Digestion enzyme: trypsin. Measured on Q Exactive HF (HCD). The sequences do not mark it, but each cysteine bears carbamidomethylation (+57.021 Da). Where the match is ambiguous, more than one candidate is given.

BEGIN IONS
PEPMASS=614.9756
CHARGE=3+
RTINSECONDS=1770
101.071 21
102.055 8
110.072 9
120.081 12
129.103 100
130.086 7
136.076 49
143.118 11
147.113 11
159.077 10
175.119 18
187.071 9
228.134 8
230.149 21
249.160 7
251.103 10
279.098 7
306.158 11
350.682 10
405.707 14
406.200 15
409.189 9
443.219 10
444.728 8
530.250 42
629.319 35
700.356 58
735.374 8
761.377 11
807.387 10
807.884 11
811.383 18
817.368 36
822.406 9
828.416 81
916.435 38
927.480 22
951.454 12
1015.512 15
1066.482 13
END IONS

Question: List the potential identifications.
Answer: TKGEAGTGDVVQAVSHMR
Confidence: almost certain, 99%

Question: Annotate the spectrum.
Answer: 101.07 immonium Q, 102.06 immonium E, 110.07 immonium H, 159.08 int(GT), 175.12 y1, 187.07 int(GE), 228.13 int(VQ), 230.15 b2, 306.16 y2, 350.68 y6²⁺, 405.71 y7-H2O²⁺, 406.20 y7-NH3²⁺, 409.19 b9²⁺, 443.22 y3, 530.25 y4, 629.32 y5, 700.36 y6, 807.39 y16²⁺, 807.88 y16²⁺ iso1, 811.38 y7-NH3, 817.37 b9, 828.42 y7, 916.44 b10, 927.48 y8, 1015.51 b11

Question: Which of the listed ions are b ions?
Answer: b2, b9, b10 and b11.

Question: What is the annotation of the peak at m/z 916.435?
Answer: What appears at m/z 916.435 is b10, namely the first 10 residues (TKGEAGTGDV), charge 1+.

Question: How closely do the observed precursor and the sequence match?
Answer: m/z calculated: 614.9757. Resulting error: -0.2 ppm.